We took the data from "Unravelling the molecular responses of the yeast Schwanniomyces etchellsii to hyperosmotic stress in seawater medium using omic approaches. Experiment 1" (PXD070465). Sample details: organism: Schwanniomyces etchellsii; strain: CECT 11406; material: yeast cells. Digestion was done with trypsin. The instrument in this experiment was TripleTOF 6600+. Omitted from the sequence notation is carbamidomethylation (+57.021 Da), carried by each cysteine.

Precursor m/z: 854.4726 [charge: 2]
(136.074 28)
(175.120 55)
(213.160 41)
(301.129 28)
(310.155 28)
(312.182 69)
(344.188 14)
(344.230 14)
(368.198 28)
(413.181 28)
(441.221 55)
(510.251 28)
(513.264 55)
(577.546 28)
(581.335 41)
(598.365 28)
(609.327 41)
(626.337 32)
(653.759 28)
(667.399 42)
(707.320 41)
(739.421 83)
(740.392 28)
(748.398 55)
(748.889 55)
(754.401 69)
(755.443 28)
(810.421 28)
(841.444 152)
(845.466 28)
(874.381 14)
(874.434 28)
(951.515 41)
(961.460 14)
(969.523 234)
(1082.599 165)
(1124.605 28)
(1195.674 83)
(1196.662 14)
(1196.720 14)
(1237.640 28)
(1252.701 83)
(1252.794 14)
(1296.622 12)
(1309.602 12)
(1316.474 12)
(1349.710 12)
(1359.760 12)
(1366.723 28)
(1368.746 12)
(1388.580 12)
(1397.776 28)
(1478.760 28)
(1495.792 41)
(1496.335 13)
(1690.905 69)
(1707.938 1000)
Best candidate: LVENGLIQSSLIEHR, confident, 99%
Monoisotopic mass: 1706.9315 Da
Matched intensity: 72%
Observed mass: 1706.931 Da
Order not shown by the fragments: L1-V2
Annotated peaks: y1 at 175.120 | b2 at 213.160 | y2 at 312.182 | y3 at 441.221 | b5 at 513.264 | b6-NH3 at 609.327 | y5 at 667.399 | b7 at 739.421 | y13++ at 748.398 | y7 at 841.444 | parent-H2O++ at 845.466 | y8-H2O at 951.515 | y8 at 969.523 | y9 at 1082.599 | y10 at 1195.674 | y11 at 1252.701 | y12-NH3 at 1349.710 | y12 at 1366.723 | y13-NH3 at 1478.760 | y13 at 1495.792 | parent at 1707.938